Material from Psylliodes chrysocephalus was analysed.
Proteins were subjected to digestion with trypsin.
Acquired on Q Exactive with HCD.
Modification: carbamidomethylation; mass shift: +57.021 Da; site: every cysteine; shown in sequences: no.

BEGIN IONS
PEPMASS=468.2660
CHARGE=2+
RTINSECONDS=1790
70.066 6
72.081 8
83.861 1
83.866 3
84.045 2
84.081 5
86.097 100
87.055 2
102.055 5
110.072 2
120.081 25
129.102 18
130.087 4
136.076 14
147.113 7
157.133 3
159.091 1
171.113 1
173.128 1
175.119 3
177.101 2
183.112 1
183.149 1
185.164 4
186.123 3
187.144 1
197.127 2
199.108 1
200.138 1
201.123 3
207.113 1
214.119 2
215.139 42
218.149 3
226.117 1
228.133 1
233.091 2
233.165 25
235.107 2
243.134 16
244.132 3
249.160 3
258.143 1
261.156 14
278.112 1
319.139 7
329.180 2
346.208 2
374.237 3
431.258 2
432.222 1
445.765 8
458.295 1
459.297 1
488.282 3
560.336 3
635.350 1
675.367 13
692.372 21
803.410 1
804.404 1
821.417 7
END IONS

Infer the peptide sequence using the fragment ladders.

For the precursor at m/z 468.2660 in charge state 2+, the neutral mass is 934.517 Da.

From the C-terminus, the y series, with water plus one proton (19.018) as its origin:
y1 147.113: +128.095 = K
y2 218.149: +71.036 = A
y3 346.208: +128.059 = Q
y4 459.297: +113.089 = L/I
y5 560.336: +101.039 = T
y6 675.367: +115.031 = D
From the end of the y ladder to the whole peptide (MH+): 260.16 = possibly F + L/I (order not shown)

So far the sequence reads <260.16>DTLQAK, with masses in place of the unread parts. L is written for L/I.

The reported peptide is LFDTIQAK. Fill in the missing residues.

The gap of 260.16 is LF, calculated 260.152.
Its calculated mass is 934.512 Da, and the precursor gives 934.517.

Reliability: 99%
Labelled peaks:
147.113 y1 +K
218.149 y2 +A
346.208 y3 +Q
459.297 y4 +I
560.336 y5 +T
675.367 y6 +D
261.156 b2 +LF
129.102 y1-H2O
130.087 y1-NH3
200.138 y2-H2O
201.123 y2-NH3
329.180 y3-NH3
233.165 a2
187.144 TI-CO internal
197.127 TI-H2O internal
215.139 TI internal
84.045 immonium Q-NH3
84.081 immonium K-NH3
86.097 immonium L/I
120.081 immonium F
Probably mixed in: LEGFNLNK, 2+, precursor 467.75. Ions: b2 243.134, y3 374.237, y4 488.282, y5 635.350, y6 692.372, y7 821.417